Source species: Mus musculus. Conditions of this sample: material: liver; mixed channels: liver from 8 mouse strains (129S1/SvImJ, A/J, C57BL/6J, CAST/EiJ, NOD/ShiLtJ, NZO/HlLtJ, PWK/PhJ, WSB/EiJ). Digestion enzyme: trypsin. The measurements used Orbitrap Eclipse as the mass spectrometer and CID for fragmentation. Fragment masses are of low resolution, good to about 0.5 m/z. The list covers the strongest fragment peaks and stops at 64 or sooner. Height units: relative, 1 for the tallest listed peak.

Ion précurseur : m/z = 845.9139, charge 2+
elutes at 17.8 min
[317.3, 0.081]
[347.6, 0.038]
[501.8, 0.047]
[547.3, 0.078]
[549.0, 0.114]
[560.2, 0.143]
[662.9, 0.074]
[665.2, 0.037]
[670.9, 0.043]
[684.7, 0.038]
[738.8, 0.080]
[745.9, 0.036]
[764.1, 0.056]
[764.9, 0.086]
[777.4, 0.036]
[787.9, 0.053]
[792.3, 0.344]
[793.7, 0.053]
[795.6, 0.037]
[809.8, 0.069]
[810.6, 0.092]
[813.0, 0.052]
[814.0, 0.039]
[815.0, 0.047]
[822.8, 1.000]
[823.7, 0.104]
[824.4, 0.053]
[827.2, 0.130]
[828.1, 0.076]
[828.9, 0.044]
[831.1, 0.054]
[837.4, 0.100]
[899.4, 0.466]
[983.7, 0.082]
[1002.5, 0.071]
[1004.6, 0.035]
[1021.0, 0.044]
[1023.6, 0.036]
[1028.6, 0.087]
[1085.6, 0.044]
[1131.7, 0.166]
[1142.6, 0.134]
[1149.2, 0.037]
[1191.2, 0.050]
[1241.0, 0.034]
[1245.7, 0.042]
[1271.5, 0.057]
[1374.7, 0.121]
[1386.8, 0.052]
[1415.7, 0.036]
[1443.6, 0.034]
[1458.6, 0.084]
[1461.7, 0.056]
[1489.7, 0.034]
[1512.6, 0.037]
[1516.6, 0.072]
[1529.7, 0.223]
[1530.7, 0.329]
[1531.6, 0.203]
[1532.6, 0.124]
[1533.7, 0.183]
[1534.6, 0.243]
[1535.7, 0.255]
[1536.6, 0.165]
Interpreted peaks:
y3 317.3
y5 560.2
b4 792.3
y8 899.4
b6 1002.5
y9 1028.6
b7 1131.7
y10 1142.6
b8 1245.7
y11 1271.5
b9 1374.7
b11 1516.6
Best match: (+304.21)-S(+27.99)ENEPIENEAAR [90%]
Formula: C63[13C]7H112N18[15N]2O28; Matched intensity: 26%; Bond coverage: 9 of 11; Source protein: Succinate--CoA ligase [GDP-forming] subunit beta, mitochondrial (Suclg2, Q9Z2I8); Position in protein: 281-292; Protein's organism: Mus musculus; Neutral mass: 1689.813 Da; Order taken from the database: P5-I6